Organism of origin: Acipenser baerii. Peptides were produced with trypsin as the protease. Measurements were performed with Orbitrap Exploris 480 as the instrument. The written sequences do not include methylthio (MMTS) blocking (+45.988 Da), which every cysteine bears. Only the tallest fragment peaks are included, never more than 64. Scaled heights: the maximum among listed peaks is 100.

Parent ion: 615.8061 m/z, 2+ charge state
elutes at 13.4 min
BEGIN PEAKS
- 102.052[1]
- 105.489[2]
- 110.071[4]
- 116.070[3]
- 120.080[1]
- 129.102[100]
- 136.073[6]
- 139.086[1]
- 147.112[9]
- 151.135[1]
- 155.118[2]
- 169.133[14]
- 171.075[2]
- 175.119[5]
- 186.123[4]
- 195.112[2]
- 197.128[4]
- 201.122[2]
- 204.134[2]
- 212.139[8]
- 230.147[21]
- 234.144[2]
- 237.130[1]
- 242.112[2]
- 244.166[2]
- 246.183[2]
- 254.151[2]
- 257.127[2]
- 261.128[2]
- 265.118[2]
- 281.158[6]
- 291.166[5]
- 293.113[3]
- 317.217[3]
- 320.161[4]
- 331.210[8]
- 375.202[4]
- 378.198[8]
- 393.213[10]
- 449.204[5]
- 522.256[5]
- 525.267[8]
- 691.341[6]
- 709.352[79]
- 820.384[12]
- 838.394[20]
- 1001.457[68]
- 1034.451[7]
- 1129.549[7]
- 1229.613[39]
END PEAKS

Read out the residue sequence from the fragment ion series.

For precursor m/z 615.8061 and charge 2+: neutral mass 1229.598 Da.

Starting from water plus a proton (19.018), the y series reads from the C-terminus:
y1 147.112: +128.094 = K
y2 234.144: +87.032 = S
y3 291.166: +57.022 = G
y4 378.198: +87.032 = S
y5 525.267: +147.069 = F
y7 709.352: +184.085 = a mass that would fit P + S
y8 838.394: +129.042 = E
y9 1001.457: +163.063 = Y
y10 1129.549: +128.092 = K
From the final y ion to the whole peptide (MH+): 101.06 = T

Reading the b ions from the N-terminus, with a proton (1.007) as the start:
b2 230.147: +229.140 = a mass that would fit K + T
b3 393.213: +163.066 = Y
b4 522.256: +129.043 = E

These steps get as far as TKYE[184.085]FSGSK, leaving the gaps open.

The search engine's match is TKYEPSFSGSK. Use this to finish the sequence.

PS weighs 184.085, for the gap of 184.085.
Calculated mass 1229.593 Da; observed 1229.598 Da.

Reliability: 99%
Peak identities: 120.080 (immonium F), 129.102 (y1-H2O+), 147.112 (y1+), 212.139 (b2-H2O+), 230.147 (b2+), 234.144 (y2+), 265.118 (YE-CO internal), 291.166 (y3+), 293.113 (YE internal), 375.202 (b3-H2O+), 378.198 (y4+), 393.213 (b3+), 522.256 (b4+), 525.267 (y5+), 691.341 (y7-H2O+), 709.352 (y7+), 820.384 (y8-H2O+), 838.394 (y8+), 1001.457 (y9+), 1129.549 (y10+)